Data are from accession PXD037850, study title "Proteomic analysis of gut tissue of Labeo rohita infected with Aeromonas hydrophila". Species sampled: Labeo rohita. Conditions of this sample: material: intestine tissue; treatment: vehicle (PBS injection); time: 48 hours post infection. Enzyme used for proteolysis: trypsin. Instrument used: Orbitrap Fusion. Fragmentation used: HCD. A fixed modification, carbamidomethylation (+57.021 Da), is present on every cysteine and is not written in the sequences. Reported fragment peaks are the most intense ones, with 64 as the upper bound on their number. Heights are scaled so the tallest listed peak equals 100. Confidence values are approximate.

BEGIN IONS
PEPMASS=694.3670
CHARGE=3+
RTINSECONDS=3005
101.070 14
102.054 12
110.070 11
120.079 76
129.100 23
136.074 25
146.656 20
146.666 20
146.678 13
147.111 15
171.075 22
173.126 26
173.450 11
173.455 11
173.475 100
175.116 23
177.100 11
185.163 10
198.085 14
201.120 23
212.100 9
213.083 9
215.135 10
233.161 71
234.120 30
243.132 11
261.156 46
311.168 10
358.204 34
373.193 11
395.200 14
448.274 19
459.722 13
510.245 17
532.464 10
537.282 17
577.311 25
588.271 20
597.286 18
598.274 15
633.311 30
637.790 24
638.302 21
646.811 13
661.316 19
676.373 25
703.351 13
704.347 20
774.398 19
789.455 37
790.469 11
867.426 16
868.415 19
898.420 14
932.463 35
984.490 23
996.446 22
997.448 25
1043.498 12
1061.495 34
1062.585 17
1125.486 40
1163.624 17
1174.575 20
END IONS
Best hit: LSGGHSLHETSSVLVETVTK
Confidence: 0.50
Other contenders: LSGGHSLHETSSVIVETVTK (confidence 0.50)
Mass alone cannot separate the I and L versions.
Observed mass: 2080.079 Da
Fragment annotation under the best match:
y1 147.111
y4 448.274
y5 577.311
y6 676.373
y7 789.455
y10 1062.585
y11 1163.624
y19^2 984.490
b2 201.120
b8^2 395.200
b9^2 459.722
b10^2 510.245
b12^2 597.286
b13^2 646.811
b14^2 703.351
y1-H2O 129.100
y18-NH3^2 932.463
b12-H2O^2 588.271
a2 173.126
imm E 102.054
imm H 110.070